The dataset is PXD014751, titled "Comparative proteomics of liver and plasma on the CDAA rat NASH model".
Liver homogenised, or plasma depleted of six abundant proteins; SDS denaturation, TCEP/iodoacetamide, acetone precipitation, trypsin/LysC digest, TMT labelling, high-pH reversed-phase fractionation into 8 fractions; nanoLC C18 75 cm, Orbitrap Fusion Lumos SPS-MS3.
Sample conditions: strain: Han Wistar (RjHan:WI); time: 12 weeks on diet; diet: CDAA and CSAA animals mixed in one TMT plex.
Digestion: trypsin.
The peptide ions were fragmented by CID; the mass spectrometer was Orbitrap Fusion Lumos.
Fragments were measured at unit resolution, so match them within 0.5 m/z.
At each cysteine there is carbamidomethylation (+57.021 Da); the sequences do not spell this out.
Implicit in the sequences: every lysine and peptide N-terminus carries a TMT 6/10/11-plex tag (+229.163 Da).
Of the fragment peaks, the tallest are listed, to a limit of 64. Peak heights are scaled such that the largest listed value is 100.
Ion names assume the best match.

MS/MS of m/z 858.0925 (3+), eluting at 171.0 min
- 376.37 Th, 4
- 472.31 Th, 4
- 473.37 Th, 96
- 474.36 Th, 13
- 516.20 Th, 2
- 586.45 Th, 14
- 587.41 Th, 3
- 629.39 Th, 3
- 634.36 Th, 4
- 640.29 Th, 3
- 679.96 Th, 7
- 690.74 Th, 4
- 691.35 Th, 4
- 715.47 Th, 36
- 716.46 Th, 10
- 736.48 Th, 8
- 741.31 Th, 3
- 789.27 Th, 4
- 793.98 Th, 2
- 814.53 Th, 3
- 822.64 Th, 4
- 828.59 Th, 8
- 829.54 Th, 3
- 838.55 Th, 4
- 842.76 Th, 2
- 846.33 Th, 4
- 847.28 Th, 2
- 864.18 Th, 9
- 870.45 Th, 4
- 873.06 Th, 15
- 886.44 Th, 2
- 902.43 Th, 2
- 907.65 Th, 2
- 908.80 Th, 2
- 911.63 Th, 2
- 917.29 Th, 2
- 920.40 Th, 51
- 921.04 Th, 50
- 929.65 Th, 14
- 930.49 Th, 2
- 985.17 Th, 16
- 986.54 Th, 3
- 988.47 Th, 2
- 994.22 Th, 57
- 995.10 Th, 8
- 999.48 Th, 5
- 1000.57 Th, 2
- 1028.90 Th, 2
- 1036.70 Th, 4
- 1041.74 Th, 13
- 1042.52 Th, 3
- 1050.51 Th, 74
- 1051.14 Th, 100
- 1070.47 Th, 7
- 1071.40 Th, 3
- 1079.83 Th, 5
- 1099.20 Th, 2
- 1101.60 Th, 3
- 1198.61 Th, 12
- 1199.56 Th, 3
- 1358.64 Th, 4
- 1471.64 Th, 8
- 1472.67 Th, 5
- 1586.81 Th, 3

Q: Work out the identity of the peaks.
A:
mz,ion
376.37,y1
473.37,y2
474.36,y2 13C
586.45,y3
587.41,y3 13C
640.29,b3
679.96,b9++
715.47,y4
716.46,y4 13C
736.48,b10++
741.31,b4
793.98,b11++
828.59,y5
829.54,y5 13C
864.18,b13-H2O++
870.45,b5
873.06,b13++
907.65,y14-H2O++
911.63,y6-H2O
920.40,b14-H2O++
929.65,y6
930.49,y6 13C
985.17,b15-H2O++
986.54,y7
994.22,b15++
999.48,b6
1000.57,b6 13C
1041.74,b16-H2O++
1050.51,b16++
1070.47,b7
1071.40,b7 13C
1101.60,y8
1198.61,b8
1199.56,b8 13C
1358.64,b9
1471.64,b10
1472.67,b10 13C
1586.81,b11

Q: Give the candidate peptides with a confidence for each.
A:
1. CSYTEEAQCIDGTIEIPK (99%)

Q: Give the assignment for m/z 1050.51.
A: At m/z 1050.51 the ion is b16++, which denotes the first 16 residues (CSYTEEAQCIDGTIEI), charge 2+.

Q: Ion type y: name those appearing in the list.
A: y1, y2, y3, y4, y5, y6, y7 and y8.